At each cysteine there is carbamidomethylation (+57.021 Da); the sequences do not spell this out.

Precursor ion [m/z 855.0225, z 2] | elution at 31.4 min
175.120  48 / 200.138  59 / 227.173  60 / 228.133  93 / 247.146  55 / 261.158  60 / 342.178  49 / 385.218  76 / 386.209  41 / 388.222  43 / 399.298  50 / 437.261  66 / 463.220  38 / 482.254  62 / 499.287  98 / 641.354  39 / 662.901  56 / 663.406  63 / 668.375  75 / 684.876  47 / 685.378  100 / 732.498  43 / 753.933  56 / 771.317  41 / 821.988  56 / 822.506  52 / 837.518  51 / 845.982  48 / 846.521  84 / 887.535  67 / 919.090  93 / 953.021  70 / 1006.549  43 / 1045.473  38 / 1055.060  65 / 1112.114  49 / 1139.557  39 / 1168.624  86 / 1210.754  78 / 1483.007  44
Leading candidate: LIGTNPILPLVVFANK (prob. 90%)
Elemental formula: C82H137N19O20
Theoretical neutral mass: 1708.0287 Da
Precursor error: +1.0 ppm
Explained intensity: 25%
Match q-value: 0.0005
Protein match: ARF like GTPase 9 (ARL9, F6PXG7)
Residues: 48-63
Measured neutral mass: 1708.030 Da
Matched peaks: b(2) 227.173, y(2) 261.158, b(5)-17 482.254, b(5) 499.287, y(12)^2+ 662.901, y(12)^2+ iso1 663.406, b(8) 822.506, y(8) 887.535, y(11) 1210.754

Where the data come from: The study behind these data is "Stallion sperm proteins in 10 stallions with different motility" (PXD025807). The sample was obtained from Equus caballus. Experimental condition: material: spermatozoa; method: reversed-phase UHPLC, positive ESI, Q-TOF, auto MS/MS, label-free. Proteins were cut into peptides with trypsin. How were the ions fragmented? By CID.